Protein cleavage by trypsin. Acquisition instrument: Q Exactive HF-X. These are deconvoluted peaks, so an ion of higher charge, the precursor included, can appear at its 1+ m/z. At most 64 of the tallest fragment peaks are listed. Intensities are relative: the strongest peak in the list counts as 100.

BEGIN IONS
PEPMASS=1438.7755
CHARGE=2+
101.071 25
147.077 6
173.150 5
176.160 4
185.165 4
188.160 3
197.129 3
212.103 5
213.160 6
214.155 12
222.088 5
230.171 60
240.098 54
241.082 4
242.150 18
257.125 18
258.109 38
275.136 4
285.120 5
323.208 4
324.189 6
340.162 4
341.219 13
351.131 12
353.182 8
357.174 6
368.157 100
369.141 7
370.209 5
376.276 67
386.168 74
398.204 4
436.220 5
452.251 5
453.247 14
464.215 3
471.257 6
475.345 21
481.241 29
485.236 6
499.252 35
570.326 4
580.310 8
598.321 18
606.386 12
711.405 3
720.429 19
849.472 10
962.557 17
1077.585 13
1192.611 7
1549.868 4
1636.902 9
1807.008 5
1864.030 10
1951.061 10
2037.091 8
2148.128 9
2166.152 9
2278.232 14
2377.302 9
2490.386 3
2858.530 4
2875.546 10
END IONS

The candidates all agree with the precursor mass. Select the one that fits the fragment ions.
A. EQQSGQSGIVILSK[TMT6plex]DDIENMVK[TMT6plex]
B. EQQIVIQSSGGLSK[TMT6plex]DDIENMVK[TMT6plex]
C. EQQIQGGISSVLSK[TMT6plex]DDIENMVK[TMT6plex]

B fits best. How many b and y ions does each candidate match? 12 for A, 19 for B and 13 for C.

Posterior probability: 0.99
Fragment assignments: 368.157 is b3-H2O, 386.168 is b3, 376.276 is y1, 230.171 is intact tag, 240.098 is b2-H2O, 258.109 is b2, 499.252 is b4, 481.241 is b4-H2O, 101.071 is imm(Q), 475.345 is y2, 720.429 is y4, 242.150 is int. QI, 257.125 is int. QQ, 598.321 is b5, 962.557 is y6, 341.219 is int. QIV, 1077.585 is y7, 214.155 is int. QI-CO, 606.386 is y3, 1951.061 is y14, 1864.030 is y13, 849.472 is y5, 1636.902 is y10, 2166.152 is y16, 2148.128 is y16-H2O, 580.310 is b5-H2O, 369.141 is b3-NH3, 1192.611 is y8, 213.160 is int. IV, 471.257 is a4, 1807.008 is y12, 370.209 is int. QQI, 570.326 is a5, 1549.868 is y9, 241.082 is b2-NH3, 185.165 is int. IV-CO, 711.405 is b6